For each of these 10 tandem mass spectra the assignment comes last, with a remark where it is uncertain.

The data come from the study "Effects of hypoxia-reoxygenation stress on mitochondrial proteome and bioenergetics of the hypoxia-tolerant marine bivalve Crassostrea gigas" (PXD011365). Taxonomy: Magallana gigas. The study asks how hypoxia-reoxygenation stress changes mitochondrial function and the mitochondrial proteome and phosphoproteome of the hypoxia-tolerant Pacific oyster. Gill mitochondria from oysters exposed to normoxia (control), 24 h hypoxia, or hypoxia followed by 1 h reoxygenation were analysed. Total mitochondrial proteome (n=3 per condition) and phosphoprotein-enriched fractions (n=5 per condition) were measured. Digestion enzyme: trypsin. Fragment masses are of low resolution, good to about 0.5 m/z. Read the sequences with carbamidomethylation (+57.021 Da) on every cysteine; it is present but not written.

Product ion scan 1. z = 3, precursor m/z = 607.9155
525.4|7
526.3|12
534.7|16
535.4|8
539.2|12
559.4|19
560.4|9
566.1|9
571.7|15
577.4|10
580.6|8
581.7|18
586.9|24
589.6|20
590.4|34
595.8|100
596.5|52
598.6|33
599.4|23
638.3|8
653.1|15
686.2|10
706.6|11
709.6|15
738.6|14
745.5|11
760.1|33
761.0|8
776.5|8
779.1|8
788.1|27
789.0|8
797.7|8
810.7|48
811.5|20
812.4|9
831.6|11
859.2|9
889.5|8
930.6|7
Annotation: 526.3 is y4, 686.2 is y5 +C, 706.6 is y11^2, 788.1 is y12^2 +Y, 831.6 is y13^2 +S, 525.4 is b8^2
Rank 1: CSYWHLSDSCTYSR
Assignment confidence: 0.90
Also possible: none found
Theoretical neutral mass: 1820.7247 Da; Share of listed intensity explained: 11%; Residues the ladder does not order: W4-D8, T11-R14

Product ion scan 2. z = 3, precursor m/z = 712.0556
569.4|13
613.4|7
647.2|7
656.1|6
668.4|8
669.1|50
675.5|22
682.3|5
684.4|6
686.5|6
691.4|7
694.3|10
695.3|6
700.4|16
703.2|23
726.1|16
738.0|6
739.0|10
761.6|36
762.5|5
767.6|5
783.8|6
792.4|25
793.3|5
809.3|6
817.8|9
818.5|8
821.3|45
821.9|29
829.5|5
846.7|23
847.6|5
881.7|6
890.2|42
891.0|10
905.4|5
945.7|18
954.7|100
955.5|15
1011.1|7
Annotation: 675.5 is y13^2, 726.1 is y14^2 +T, 761.6 is y15^2 +A, 817.8 is y16^2 +L, 846.7 is y17^2 +G, 890.2 is y18^2 +S, 954.7 is y19^2 +E, 1011.1 is y20^2 +L, 613.4 is b6, 684.4 is b7 +A, 945.7 is y19-H2O^2
Rank 1: ILESGLATGASTFVVAYAVHK
Assignment confidence: 0.90
Also possible: none found
Theoretical neutral mass: 2133.1470 Da; Share of listed intensity explained: 45%; Residues the ladder does not order: G9-K21

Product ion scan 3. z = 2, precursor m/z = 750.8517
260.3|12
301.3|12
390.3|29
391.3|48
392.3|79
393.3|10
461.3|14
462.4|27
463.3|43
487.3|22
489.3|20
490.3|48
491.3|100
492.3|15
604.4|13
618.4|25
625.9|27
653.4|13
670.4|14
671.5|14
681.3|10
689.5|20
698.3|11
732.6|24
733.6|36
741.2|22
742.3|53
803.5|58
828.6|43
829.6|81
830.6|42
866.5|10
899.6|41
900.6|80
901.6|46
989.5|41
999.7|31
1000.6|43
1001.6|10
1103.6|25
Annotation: 301.3 is y3 +GPK, 487.3 is y5 +SV, 618.4 is y6 +M, 689.5 is y7 +A, 803.5 is y8 +N, 989.5 is y9 +W, 1103.6 is y10 +N, 625.9 is y11^2 +F, 698.3 is b5, 671.5 is y7-H2O, 681.3 is b5-NH3, 866.5 is b7-NH3, 670.4 is a5, 742.3 is p-H2O^2
Rank 1: YSFNWNAMSVGPK
Assignment confidence: 0.99
Also possible: none found
Theoretical neutral mass: 1499.6867 Da; Share of listed intensity explained: 26%; Residues the ladder does not order: Y1-S2, S9-V10, G11-K13

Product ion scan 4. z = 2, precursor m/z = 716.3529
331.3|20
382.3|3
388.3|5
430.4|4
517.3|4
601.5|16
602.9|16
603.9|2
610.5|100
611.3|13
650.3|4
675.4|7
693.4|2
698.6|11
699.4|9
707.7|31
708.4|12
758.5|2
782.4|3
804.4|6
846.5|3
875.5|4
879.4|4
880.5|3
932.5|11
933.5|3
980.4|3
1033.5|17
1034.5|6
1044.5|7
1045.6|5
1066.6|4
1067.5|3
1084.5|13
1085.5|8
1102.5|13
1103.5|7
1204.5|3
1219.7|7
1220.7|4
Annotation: 980.4 is y10, 1219.7 is y13 +PAA, 388.3 is y4-H2O, 804.4 is y8-H2O, 1033.5 is y11-H2O, 601.5 is y13-H2O^2, 693.4 is b8-H2O, 610.5 is b7 or y13^2, 707.7 is p-H2O^2, 1220.7 is y13+i
Rank 1: VLPAATGTGEEDSGK
Assignment confidence: 0.90
Also possible: none found
Theoretical neutral mass: 1430.6889 Da; Share of listed intensity explained: 48%; Residues the ladder does not order: V1-L2, P3-A5, T6-K15

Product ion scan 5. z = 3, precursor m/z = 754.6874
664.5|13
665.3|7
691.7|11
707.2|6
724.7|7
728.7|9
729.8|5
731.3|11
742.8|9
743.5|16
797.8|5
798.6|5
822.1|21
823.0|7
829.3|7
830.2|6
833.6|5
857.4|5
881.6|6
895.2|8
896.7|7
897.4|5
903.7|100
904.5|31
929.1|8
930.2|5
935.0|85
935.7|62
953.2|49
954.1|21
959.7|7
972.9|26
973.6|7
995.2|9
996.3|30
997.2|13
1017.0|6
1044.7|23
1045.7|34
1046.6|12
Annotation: -
Rank 1: not identified

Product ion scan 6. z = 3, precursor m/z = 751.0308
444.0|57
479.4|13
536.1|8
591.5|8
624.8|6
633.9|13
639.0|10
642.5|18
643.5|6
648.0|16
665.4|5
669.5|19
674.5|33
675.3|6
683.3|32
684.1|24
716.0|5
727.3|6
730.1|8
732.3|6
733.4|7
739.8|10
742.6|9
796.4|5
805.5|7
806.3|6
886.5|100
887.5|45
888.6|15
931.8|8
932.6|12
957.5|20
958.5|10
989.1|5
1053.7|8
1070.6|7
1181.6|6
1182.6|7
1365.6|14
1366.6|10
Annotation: 642.5 is y6, 886.5 is y8 +PM[+15.9949], 444.0 is y8^2, 957.5 is y9 +A, 479.4 is y9^2, 1070.6 is y10 +L, 536.1 is y10^2, 1181.6 is b11, 591.5 is b11^2, 648.0 is b12^2 +L, 1365.6 is b13 +A, 683.3 is b13^2, 805.5 is b15^2 +PM[+15.9949], 931.8 is b18^2 +PGV, 633.9 is y12-H2O^2, 733.4 is b7-H2O, 639.0 is b12-H2O^2, 674.5 is b13-H2O^2, 796.4 is b15-H2O^2, 643.5 is y6+i, 887.5 is y8+i, 958.5 is y9+i, 1366.6 is b13+i
Rank 1: SKDESGFSEDVLAPM[+15.9949]PGVIEK
Assignment confidence: 0.90
Also possible: none found
Theoretical neutral mass: 2250.0726 Da; Share of listed intensity explained: 75%; Residues the ladder does not order: S1-V11, P14-M15, P16-V18, I19-K21

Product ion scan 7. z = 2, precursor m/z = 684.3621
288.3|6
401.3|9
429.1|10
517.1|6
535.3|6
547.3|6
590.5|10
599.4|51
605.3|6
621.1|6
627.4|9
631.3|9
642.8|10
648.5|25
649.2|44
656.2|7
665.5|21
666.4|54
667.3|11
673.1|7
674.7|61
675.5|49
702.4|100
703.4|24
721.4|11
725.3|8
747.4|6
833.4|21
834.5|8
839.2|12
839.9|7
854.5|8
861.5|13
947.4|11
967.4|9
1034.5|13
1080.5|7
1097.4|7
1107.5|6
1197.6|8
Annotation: 288.3 is y2 +LR, 401.3 is y3 +L, 605.3 is y5 +GF, 702.4 is y6 +P, 833.4 is y7 +M, 947.4 is y8 +N, 1034.5 is y9 +S, 1197.6 is y10 +Y, 599.4 is y10^2, 535.3 is b5, 666.4 is b6 +M, 967.4 is b9 +PGF, 1080.5 is b10 +L, 590.5 is y10-H2O^2, 517.1 is b5-H2O, 649.2 is y11^2 or b6-NH3, 667.3 is b6+i, 703.4 is y6+i, 834.5 is y7+i
Rank 1: AVYSNMPGFLLR
Assignment confidence: 0.99
Also possible: none found
Theoretical neutral mass: 1366.7067 Da; Share of listed intensity explained: 58%; Residues the ladder does not order: A1-V2, G8-F9, L11-R12

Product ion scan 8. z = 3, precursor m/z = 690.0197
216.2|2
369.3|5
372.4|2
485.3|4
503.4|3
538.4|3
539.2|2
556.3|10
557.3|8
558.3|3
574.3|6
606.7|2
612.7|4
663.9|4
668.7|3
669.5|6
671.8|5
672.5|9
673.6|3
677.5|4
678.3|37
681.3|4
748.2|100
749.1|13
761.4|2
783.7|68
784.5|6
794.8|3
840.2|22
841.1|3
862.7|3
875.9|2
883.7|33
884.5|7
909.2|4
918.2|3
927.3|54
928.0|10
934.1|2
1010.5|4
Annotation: 748.2 is y13^2, 783.7 is y14^2 +A, 840.2 is y15^2 +L, 883.7 is y16^2 +S, 927.3 is y17^2 +S, 216.2 is b2 +NT, 503.4 is b5 +SSL, 574.3 is b6 +A, 372.4 is b4-H2O, 485.3 is b5-H2O, 556.3 is b6-H2O
Rank 1: NTSSLAPINPSVFEHDLAR
Assignment confidence: 0.90
Also possible: none found
Theoretical neutral mass: 2067.0385 Da; Share of listed intensity explained: 65%; Residues the ladder does not order: N1-T2, P7-R19

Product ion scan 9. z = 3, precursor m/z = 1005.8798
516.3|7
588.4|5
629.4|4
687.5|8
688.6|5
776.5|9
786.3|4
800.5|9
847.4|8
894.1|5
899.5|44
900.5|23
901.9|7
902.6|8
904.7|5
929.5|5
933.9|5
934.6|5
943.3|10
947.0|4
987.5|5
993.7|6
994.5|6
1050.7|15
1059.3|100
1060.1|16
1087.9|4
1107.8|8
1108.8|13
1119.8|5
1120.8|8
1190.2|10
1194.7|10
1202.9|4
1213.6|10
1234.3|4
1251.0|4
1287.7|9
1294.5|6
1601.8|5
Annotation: 516.3 is y4, 629.4 is y5 +L, 776.5 is y6 +F, 847.4 is y7 +A, 901.9 is y16^2, 1059.3 is y19^2 +PGC, 1108.8 is y20^2 +V, 1190.2 is y21^2 +Y, 800.5 is b7, 899.5 is b8 +V, 1213.6 is b11 +PGC, 947.0 is b18^2, 1120.8 is b21^2 +LYA, 900.5 is b8+i
Rank 1: IVPVDIYVPGCPPTAEALLYAFLQLQK
Assignment confidence: 0.90
Also possible: none found
Theoretical neutral mass: 3014.6191 Da; Share of listed intensity explained: 60%; Residues the ladder does not order: I1-I6, P9-C11, P12-L18, L19-Y20, Q24-K27

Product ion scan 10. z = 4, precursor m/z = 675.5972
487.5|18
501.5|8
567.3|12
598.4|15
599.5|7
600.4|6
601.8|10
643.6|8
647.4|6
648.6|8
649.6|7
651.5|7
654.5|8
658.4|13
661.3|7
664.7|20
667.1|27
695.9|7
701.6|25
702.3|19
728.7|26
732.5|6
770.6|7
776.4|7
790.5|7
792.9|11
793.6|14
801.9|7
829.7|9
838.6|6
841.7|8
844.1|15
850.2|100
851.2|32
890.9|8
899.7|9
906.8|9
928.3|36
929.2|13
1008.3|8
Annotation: 728.7 is y14^2, 792.9 is y15^2 +E, 850.2 is y16^2 +N, 567.3 is y16^3, 899.7 is y17^2 +V, 928.3 is y18^2 +G, 1008.3 is y19^2 +C, 701.6 is y20^3 +S, 844.1 is y24^3, 598.4 is b6, 501.5 is b10^2, 599.5 is b6+i
Rank 1: GLKDAISCGVNEVAIFGAASETFSKK
Assignment confidence: 0.90
Also possible: none found
Theoretical neutral mass: 2698.3636 Da; Share of listed intensity explained: 47%; Residues the ladder does not order: G1-L2, K3-I6, V13-K26